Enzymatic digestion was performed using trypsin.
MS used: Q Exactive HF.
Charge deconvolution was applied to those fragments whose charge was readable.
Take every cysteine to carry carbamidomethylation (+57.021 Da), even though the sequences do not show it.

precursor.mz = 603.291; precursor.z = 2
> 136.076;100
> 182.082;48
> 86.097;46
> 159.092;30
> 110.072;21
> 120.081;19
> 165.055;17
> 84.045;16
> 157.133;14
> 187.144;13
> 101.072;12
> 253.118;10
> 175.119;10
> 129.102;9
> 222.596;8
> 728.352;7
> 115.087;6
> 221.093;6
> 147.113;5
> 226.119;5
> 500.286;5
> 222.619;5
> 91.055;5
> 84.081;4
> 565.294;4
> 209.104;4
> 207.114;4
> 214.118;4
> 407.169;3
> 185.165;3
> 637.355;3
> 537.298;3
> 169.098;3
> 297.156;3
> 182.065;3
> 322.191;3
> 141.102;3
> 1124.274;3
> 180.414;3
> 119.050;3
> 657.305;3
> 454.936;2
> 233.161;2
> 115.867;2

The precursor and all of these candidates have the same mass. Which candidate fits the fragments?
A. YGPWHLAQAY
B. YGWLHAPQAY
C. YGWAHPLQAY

B
Matched b and y ion counts: 4 for A, 6 for B and 4 for C.

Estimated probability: 0.99
Fragment annotation:
y1: 182.082
y2: 253.118
b2: 221.093
b3: 407.169
b5: 657.305
b6: 728.352
int. AP-CO: 141.102
int. AP: 169.098
int. HA: 209.104
int. PQ: 226.119
int. APQ: 297.156
immonium Q-NH3: 84.045
immonium L/I: 86.097
immonium Q: 101.072
immonium H: 110.072
immonium Y: 136.076
immonium W: 159.092